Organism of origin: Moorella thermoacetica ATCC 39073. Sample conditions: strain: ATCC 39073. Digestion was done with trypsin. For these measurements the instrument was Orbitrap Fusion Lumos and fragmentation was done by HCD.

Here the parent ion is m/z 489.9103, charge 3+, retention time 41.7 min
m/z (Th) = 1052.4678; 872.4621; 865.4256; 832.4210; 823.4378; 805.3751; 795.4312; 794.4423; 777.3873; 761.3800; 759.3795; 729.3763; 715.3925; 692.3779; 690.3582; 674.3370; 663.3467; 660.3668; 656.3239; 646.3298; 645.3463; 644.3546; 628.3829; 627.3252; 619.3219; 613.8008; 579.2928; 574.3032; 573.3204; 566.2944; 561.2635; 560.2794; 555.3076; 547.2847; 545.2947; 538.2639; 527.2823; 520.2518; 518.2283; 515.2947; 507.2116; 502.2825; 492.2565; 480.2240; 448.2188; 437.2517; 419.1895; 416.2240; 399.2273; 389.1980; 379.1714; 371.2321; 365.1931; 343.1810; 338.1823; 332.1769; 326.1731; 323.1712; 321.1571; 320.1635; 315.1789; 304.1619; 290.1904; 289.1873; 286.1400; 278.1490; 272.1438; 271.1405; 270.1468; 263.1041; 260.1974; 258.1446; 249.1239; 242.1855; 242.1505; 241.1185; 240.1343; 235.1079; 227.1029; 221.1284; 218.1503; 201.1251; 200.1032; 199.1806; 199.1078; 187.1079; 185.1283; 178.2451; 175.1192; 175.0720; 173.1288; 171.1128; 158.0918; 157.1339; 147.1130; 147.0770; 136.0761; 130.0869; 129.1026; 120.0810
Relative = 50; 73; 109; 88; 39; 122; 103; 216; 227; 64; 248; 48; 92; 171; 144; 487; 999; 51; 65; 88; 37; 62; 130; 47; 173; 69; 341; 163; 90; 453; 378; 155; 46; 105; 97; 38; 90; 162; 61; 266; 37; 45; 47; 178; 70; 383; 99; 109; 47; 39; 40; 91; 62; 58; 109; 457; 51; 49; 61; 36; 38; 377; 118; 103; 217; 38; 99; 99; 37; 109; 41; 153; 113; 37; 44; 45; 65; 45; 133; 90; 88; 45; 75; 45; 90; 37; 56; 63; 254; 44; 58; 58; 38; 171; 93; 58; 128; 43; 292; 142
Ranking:
1. SSLKEEMPEVYR: 0.99
Modifications: none
Formula: C63H102N16O22S
Calculated monoisotopic mass: 1466.7075 Da
Precursor mass error: +1.0 ppm
Intensity explained: 36%
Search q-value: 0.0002
Identified fragments: y1 at 175.12, y2 at 338.18, y3 at 437.25, y4 at 566.29, y5 at 663.35, y5++ at 332.18, y8 at 1052.47, b2 at 175.07, b5 at 545.29, b6 at 674.34, b7 at 805.38, y1-NH3 at 158.09, y2-NH3 at 321.16, y5-H2O++ at 323.17, y8-NH3++ at 518.23, b3-H2O at 270.15, b4-NH3 at 399.23, b5-H2O at 527.28, b6-H2O at 656.32, a2 at 147.08, a7 at 777.39, internal-PEV at 326.17, internal-LKE at 371.23, Imm-Y at 136.08